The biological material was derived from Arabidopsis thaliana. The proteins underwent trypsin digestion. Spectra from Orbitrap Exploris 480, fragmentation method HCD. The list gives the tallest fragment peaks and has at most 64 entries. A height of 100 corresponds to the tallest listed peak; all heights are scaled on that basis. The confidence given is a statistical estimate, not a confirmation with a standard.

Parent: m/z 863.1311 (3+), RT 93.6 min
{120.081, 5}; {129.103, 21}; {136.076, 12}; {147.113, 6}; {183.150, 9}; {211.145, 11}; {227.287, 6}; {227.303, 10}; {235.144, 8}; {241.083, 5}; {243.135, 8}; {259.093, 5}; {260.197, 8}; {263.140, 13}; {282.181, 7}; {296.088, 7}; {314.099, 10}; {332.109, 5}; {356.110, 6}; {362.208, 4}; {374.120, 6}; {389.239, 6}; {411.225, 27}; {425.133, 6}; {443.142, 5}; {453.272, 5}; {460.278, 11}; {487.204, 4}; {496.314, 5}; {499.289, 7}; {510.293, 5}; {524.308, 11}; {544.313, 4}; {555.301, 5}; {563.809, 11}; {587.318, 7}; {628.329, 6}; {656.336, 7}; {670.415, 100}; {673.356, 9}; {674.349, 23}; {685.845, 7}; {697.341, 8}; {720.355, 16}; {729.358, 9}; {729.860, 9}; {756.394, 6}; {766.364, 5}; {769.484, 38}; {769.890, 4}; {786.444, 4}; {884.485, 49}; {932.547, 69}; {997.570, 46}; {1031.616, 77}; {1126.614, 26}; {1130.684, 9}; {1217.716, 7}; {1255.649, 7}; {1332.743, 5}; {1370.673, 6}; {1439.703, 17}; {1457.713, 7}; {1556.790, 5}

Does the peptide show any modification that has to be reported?
No modification to report.

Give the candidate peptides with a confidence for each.
* KLGNSSSPLLEEDSVVYVPIAEIK - confident

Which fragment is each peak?
y1-H2O at 129.103 | immonium Y at 136.076 | y1 at 147.113 | internal PL-CO at 183.150 | internal PL at 211.145 | internal VY-CO at 235.144 | internal EE-H2O at 241.083 | internal LE at 243.135 | internal EE at 259.093 | y2 at 260.197 | internal VY at 263.140 | b3-NH3 at 282.181 | internal EDS-H2O at 314.099 | internal EDS at 332.109 | internal EED-H2O at 356.110 | internal VVY at 362.208 | internal EED at 374.120 | y3 at 389.239 | internal PIAE at 411.225 | internal PLLE at 453.272 | y4 at 460.278 | internal LEED at 487.204 | b10++ at 499.289 | internal PIAEI at 524.308 | b11-NH3++ at 555.301 | b11++ at 563.809 | b6 at 587.318 | b12++ at 628.329 | b7-H2O at 656.336 | y6 at 670.415 | b7 at 674.349 | b13++ at 685.845 | internal PLLEED at 697.341 | b14-H2O++ at 720.355 | b14++ at 729.358 | b14++ isotope at 729.860 | y7 at 769.484 | b15-H2O++ at 769.890 | b9 at 884.485 | y8 at 932.547 | b10 at 997.570 | y9 at 1031.616 | b11 at 1126.614 | y10 at 1130.684 | y11 at 1217.716 | b12 at 1255.649 | y12 at 1332.743 | b13 at 1370.673 | b14-H2O at 1439.703 | b14 at 1457.713 | b15 at 1556.790